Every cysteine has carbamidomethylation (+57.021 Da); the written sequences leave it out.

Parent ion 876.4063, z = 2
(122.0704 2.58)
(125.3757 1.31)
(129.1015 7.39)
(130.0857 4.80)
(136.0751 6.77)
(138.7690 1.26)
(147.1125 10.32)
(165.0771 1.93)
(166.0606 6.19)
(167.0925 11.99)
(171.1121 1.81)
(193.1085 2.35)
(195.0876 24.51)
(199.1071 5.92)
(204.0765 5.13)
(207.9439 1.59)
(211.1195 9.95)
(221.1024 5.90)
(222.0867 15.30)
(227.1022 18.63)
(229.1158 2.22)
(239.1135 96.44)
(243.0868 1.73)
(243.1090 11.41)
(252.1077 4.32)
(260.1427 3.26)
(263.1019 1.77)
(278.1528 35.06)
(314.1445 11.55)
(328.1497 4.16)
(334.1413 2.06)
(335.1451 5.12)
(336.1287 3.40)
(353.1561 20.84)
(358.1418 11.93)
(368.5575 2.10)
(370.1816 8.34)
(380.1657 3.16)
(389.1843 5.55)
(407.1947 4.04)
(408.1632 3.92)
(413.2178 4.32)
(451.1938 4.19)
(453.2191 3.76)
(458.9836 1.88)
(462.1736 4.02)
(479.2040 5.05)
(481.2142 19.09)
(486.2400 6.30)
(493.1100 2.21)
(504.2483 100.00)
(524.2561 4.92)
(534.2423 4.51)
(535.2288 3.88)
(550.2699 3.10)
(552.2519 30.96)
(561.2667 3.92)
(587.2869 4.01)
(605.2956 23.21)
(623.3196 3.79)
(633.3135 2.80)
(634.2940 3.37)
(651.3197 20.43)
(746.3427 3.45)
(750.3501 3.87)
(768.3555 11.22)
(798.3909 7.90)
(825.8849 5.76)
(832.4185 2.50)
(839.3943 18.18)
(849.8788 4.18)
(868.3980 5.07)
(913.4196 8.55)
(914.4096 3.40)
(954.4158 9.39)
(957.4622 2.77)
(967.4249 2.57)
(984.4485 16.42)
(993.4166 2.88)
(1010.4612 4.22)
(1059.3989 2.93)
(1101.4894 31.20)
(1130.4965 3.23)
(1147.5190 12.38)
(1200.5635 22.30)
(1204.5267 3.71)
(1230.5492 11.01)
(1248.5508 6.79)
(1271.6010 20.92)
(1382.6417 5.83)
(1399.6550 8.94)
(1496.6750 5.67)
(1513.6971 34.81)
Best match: THNQAVFDAYTPEMK
Match probability: 0.99
Chemical formula: C77H114N20O25S
Matched intensity: 82%
Species: Pseudoramibacter alactolyticus
Peak annotations: y1-H2O+ at 129.1015; y1-NH3+ at 130.0857; immonium Y at 136.0751; y1+ at 147.1125; int. AV at 171.1121; int. TP at 199.1071; a2+ at 211.1195; b2-H2O+ at 221.1024; int. PE at 227.1022; b2+ at 239.1135; int. NQ at 243.1090; int. HN at 252.1077; y2-H2O+ at 260.1427; int. FD at 263.1019; y2+ at 278.1528; int. NQA at 314.1445; int. TPE at 328.1497; int. FDA at 334.1413; b3-H2O+ at 335.1451; b3-NH3+ at 336.1287; b3+ at 353.1561; int. PEM at 358.1418; int. HNQ at 380.1657; y3-H2O+ at 389.1843; y3+ at 407.1947; a4+ at 453.2191; b4+ at 481.2142; y4-H2O+ at 486.2400; y4+ at 504.2483; a5+ at 524.2561; b5-H2O+ at 534.2423; b5-NH3+ at 535.2288; b5+ at 552.2519; y5-H2O+ at 587.2869; y5+ at 605.2956; b6-H2O+ at 633.3135; b6-NH3+ at 634.2940; b6+ at 651.3197; y6-H2O+ at 750.3501; y6+ at 768.3555; b7+ at 798.3909; y14++ at 825.8849; y7+ at 839.3943; b8+ at 913.4196; y8+ at 954.4158; b9-NH3+ at 967.4249; b9+ at 984.4485; y9+ at 1101.4894; b10-NH3+ at 1130.4965; b10+ at 1147.5190; y10+ at 1200.5635; b11-H2O+ at 1230.5492; b11+ at 1248.5508; y11+ at 1271.6010; y12+ at 1399.6550; y13-NH3+ at 1496.6750; y13+ at 1513.6971

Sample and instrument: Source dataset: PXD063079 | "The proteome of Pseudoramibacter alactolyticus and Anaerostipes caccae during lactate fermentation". Species listed for the study: Anaerostipes caccae and Pseudoramibacter alactolyticus. Conditions of this sample: material: cells; time: mid-exponential phase. The proteins underwent trypsin digestion. The instrument in this experiment was Q Exactive; ions were fragmented by HCD.